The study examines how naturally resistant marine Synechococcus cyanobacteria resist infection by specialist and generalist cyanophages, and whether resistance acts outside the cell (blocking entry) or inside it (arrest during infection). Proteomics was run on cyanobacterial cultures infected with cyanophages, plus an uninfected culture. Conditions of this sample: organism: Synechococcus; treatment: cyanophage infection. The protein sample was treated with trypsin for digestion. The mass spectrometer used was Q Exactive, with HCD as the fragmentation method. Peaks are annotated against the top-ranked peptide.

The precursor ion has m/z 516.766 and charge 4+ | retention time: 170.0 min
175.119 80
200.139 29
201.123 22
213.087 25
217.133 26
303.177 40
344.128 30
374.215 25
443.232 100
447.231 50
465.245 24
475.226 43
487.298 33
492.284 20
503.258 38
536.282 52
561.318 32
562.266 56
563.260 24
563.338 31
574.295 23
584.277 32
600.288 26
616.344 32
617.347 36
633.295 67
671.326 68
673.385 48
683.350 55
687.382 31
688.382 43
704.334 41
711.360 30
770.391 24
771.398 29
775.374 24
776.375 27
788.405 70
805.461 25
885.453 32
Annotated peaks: 175.12 -> y1; 683.35 -> b6; 536.28 -> b5; 447.23 -> b4-H2O; 475.23 -> y5; 303.18 -> y3; 584.28 -> y11 2+; 711.36 -> y7; 465.25 -> b4; 574.30 -> y6
Putative peptide: HDVIAFLTNVNEHVGDAGR (0.99)
Formula: C89H138N28O29; Calculated monoisotopic mass: 2063.0185 Da; Matched intensity: 28%; Bonds covered: 9 of 18